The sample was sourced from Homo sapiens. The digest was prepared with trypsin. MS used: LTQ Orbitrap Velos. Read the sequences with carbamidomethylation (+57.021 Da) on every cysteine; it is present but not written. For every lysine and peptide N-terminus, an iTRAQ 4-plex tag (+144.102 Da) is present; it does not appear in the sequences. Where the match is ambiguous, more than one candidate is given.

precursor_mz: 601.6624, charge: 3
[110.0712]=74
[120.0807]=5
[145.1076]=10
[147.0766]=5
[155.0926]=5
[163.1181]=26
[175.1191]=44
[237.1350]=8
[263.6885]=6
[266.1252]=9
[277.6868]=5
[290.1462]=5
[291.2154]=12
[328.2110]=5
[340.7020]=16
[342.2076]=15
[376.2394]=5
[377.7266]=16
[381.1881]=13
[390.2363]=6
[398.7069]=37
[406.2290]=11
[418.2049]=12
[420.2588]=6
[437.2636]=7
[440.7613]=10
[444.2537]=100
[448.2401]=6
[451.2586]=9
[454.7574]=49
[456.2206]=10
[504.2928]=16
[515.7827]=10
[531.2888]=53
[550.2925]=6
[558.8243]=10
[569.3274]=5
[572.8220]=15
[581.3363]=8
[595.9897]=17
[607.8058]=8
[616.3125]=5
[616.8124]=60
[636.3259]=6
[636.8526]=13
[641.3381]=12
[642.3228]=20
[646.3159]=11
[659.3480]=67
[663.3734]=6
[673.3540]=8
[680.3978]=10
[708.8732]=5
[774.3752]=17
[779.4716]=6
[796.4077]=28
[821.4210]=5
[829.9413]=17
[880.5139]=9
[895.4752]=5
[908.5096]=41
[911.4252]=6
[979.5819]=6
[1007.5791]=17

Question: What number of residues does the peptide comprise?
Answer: Its length is 13 residues.

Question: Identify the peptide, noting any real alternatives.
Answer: HRLEVEVHQLQDR (prob. 99%)

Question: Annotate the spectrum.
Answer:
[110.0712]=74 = immonium H
[120.0807]=5 = ?
[145.1076]=10 = ?
[147.0766]=5 = ?
[155.0926]=5 = ?
[163.1181]=26 = ?
[175.1191]=44 = y1
[237.1350]=8 = internal VH
[263.6885]=6 = ?
[266.1252]=9 = internal HQ
[277.6868]=5 = ?
[290.1462]=5 = y2
[291.2154]=12 = ?
[328.2110]=5 = ?
[340.7020]=16 = b4(2+)
[342.2076]=15 = ?
[376.2394]=5 = ?
[377.7266]=16 = ?
[381.1881]=13 = ?
[390.2363]=6 = b5(2+)
[398.7069]=37 = y6(2+)
[406.2290]=11 = ?
[418.2049]=12 = y3
[420.2588]=6 = b2-H2O
[437.2636]=7 = ?
[440.7613]=10 = ?
[444.2537]=100 = ?
[448.2401]=6 = y7(2+)
[451.2586]=9 = ?
[454.7574]=49 = b6(2+)
[456.2206]=10 = ?
[504.2928]=16 = b7(2+)
[515.7827]=10 = ?
[531.2888]=53 = y4
[550.2925]=6 = ?
[558.8243]=10 = ?
[569.3274]=5 = ?
[572.8220]=15 = b8(2+)
[581.3363]=8 = ?
[595.9897]=17 = parent-NH3(3+)
[607.8058]=8 = ?
[616.3125]=5 = ?
[616.8124]=60 = ?
[636.3259]=6 = ?
[636.8526]=13 = b9(2+)
[641.3381]=12 = y5-H2O
[642.3228]=20 = y5-NH3
[646.3159]=11 = ?
[659.3480]=67 = y5
[663.3734]=6 = b4-NH3
[673.3540]=8 = ?
[680.3978]=10 = b4
[708.8732]=5 = ?
[774.3752]=17 = ?
[779.4716]=6 = b5
[796.4077]=28 = y6
[821.4210]=5 = ?
[829.9413]=17 = ?
[880.5139]=9 = a6
[895.4752]=5 = y7
[908.5096]=41 = b6
[911.4252]=6 = ?
[979.5819]=6 = a7
[1007.5791]=17 = b7